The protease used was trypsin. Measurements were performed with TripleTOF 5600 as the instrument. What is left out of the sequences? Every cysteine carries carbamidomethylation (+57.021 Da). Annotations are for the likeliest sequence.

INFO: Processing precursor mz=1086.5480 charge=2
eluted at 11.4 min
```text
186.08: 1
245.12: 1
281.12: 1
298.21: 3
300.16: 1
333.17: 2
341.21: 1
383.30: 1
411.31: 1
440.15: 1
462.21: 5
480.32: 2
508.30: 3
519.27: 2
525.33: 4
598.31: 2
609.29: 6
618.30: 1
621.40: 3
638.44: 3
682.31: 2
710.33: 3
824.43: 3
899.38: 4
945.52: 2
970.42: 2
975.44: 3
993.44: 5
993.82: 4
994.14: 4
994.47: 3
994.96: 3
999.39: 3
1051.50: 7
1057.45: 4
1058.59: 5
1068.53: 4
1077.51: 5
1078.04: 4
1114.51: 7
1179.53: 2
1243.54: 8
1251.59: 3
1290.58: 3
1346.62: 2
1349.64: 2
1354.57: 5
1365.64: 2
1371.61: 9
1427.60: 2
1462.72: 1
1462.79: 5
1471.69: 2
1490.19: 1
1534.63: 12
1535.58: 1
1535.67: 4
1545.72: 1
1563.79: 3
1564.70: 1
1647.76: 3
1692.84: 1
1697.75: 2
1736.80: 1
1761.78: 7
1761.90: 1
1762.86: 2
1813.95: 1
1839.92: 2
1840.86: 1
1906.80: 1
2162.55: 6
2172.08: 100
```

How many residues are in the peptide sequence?
19 amino acid residues.

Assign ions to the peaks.
333.17 = y3, 462.21 = y4, 609.29 = y5, 710.33 = y6, 1114.51 = y10, 1243.54 = y11, 1371.61 = y12, 1647.76 = y14, 1761.78 = y15, 994.47 = y17++, 298.21 = b3, 525.33 = b5, 1058.59 = b9, 1563.79 = b14, 1839.92 = b16, 1354.57 = y12-NH3, 621.40 = b6-NH3, 1692.84 = b15-H2O, 1078.04 = precursor-NH3++, 2172.08 = precursor

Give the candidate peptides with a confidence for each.
LALINLYQEGSM(+15.99)LTFEGEK - near certain